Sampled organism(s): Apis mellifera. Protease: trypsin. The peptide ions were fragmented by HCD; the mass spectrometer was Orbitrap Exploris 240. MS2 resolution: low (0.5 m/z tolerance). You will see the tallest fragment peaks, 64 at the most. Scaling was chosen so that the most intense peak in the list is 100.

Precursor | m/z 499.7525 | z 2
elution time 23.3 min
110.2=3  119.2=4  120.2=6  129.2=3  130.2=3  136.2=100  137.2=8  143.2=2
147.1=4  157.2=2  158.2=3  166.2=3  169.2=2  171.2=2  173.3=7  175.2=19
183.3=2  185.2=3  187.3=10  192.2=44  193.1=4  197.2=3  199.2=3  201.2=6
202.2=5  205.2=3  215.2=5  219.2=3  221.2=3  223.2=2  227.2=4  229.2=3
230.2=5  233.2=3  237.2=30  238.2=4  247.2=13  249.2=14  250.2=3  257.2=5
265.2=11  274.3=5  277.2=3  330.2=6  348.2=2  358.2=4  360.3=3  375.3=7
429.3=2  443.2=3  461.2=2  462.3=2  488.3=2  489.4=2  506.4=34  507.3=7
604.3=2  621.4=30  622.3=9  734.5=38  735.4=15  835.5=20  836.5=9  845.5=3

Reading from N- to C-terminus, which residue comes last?
R (arginine).

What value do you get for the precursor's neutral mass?
997.490 Da, calculated as (m/z − 1.00728) × 2.

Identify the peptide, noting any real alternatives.
YTLDMTVR
Confidence: 99%
Could also be: nothing close

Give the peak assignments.
157.2 (y1-18); 158.2 (y1-17); 175.2 (y1); 237.2 (a2); 247.2 (b2-18); 257.2 (y2-17); 265.2 (b2); 274.3 (y2); 360.3 (b3-18); 375.3 (y3); 488.3 (y4-18); 489.4 (y4-17); 506.4 (y4); 507.3 (y4 iso1); 604.3 (y5-17); 621.4 (y5); 622.3 (y5 iso1); 734.5 (y6); 735.4 (y6 iso1); 835.5 (y7); 836.5 (y7 iso1)

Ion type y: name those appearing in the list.
y1, y2, y3, y4, y5, y6 and y7.

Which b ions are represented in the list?
b2.